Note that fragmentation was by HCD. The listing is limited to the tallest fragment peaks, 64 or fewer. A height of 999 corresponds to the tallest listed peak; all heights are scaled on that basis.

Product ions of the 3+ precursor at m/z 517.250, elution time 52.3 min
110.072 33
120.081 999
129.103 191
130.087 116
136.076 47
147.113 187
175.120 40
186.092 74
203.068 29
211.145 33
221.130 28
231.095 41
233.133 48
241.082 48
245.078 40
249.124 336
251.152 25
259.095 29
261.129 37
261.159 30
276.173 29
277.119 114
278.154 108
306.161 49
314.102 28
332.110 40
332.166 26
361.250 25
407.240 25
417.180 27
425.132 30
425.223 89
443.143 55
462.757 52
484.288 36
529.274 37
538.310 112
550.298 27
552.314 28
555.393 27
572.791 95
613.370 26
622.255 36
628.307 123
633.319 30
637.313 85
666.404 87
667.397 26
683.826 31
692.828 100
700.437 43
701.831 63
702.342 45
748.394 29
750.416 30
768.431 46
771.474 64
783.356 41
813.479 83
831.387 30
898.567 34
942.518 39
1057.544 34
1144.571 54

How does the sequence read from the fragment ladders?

Neutral precursor mass: 1548.728 Da, from m/z 517.250 at charge 3+.

The y ions, taken from the C-terminus, build up from water plus a proton (19.018):
y1 147.113: +128.095 = K
y2 278.154: +131.041 = M
y3 425.223: +147.069 = F
y4 538.310: +113.087 = L/I
y5 666.404: +128.094 = K
y6 813.479: +147.075 = F
y7 942.518: +129.039 = E
y8 1057.544: +115.026 = D
y9 1144.571: +87.027 = S
Gap from the last y ion to MH+: 405.16 = a stretch that the mass alone does not identify

Result: {405.16}SDEFKLFMK, incomplete where a mass is shown. Any L could be I.

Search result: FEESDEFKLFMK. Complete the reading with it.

FEE accounts for the 405.16 gap (calc. 405.154).
Peptide mass: 1548.717 Da (calculated).

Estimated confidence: 0.99
Assignments:
120.081: F immonium
129.103: y1-H2O
130.087: y1-NH3
147.113: y1
203.068: internal SD
241.082: internal EE-H2O
245.078: internal DE
249.124: a2
259.095: internal EE
261.129: y2-NH3
261.159: internal LF
276.173: internal FK
277.119: b2
278.154: y2
314.102: internal ESD-H2O
332.110: internal ESD
407.240: y6++
425.223: y3
462.757: y7-H2O++
529.274: y8++
538.310: y4
572.791: y9++
628.307: y10-H2O++
637.313: y10++
666.404: y5
692.828: y11-H2O++
701.831: y11++
813.479: y6
942.518: y7
1057.544: y8
1144.571: y9